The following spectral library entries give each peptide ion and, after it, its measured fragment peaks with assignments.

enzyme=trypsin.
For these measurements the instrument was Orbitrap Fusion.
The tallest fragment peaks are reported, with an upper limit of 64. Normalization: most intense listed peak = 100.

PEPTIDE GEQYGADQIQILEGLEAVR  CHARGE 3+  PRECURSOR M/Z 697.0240
productMz: 159.076 | relInt: 6.3 | id: a2
productMz: 175.118 | relInt: 15.8 | id: y1
productMz: 187.070 | relInt: 17.8 | id: b2
productMz: 199.180 | relInt: 7.5 | id: int IL-CO
productMz: 214.155 | relInt: 6.6 | id: int QI-CO
productMz: 215.138 | relInt: 5.4 | id: int LE-CO
productMz: 227.174 | relInt: 6.0 | id: int IL
productMz: 242.149 | relInt: 8.8 | id: int QI
productMz: 243.133 | relInt: 8.4 | id: int LE
productMz: 244.092 | relInt: 14.9 | id: int DQ
productMz: 274.186 | relInt: 5.7 | id: y2
productMz: 300.155 | relInt: 6.4 | id: int LEG
productMz: 301.186 | relInt: 5.6
productMz: 315.129 | relInt: 26.9 | id: b3
productMz: 345.224 | relInt: 19.0 | id: y3
productMz: 372.150 | relInt: 6.1 | id: int GADQ
productMz: 450.198 | relInt: 6.0 | id: a4
productMz: 468.210 | relInt: 6.3
productMz: 474.266 | relInt: 25.3 | id: y4
productMz: 478.192 | relInt: 9.4 | id: b4
productMz: 485.235 | relInt: 11.1 | id: int DQIQ
productMz: 509.270 | relInt: 6.7
productMz: 535.213 | relInt: 10.0 | id: b5
productMz: 545.292 | relInt: 12.8
productMz: 555.320 | relInt: 6.7 | id: y10-H2O++
productMz: 587.351 | relInt: 15.1 | id: y5
productMz: 606.252 | relInt: 9.2 | id: b6
productMz: 613.300 | relInt: 6.6
productMz: 644.372 | relInt: 100.0 | id: y6
productMz: 646.250 | relInt: 5.1
productMz: 659.599 | relInt: 8.8
productMz: 718.414 | relInt: 12.6
productMz: 721.277 | relInt: 5.1 | id: b7
productMz: 726.373 | relInt: 6.7
productMz: 753.910 | relInt: 5.0
productMz: 755.402 | relInt: 10.2 | id: y7-H2O
productMz: 756.396 | relInt: 5.1
productMz: 773.413 | relInt: 97.8 | id: y7
productMz: 818.430 | relInt: 7.5
productMz: 831.325 | relInt: 6.0 | id: b8-H2O
productMz: 831.493 | relInt: 5.9
productMz: 844.438 | relInt: 9.5
productMz: 845.446 | relInt: 15.9
productMz: 849.339 | relInt: 14.5 | id: b8
productMz: 853.941 | relInt: 21.1
productMz: 886.497 | relInt: 84.4 | id: y8
productMz: 888.492 | relInt: 12.9
productMz: 903.478 | relInt: 9.8
productMz: 904.430 | relInt: 7.3
productMz: 944.422 | relInt: 5.1
productMz: 958.527 | relInt: 10.6
productMz: 962.417 | relInt: 12.4 | id: b9
productMz: 999.579 | relInt: 42.3 | id: y9
productMz: 1017.529 | relInt: 11.0
productMz: 1018.531 | relInt: 12.1
productMz: 1073.459 | relInt: 7.2 | id: b10-NH3
productMz: 1090.478 | relInt: 17.3 | id: b10
productMz: 1110.620 | relInt: 8.6 | id: y10-NH3
productMz: 1127.638 | relInt: 26.5 | id: y10
productMz: 1129.628 | relInt: 6.5
productMz: 1131.621 | relInt: 11.5
productMz: 1186.543 | relInt: 5.8 | id: b11-NH3
productMz: 1203.562 | relInt: 11.5 | id: b11
productMz: 1240.729 | relInt: 5.5 | id: y11
Chance of being right: 99%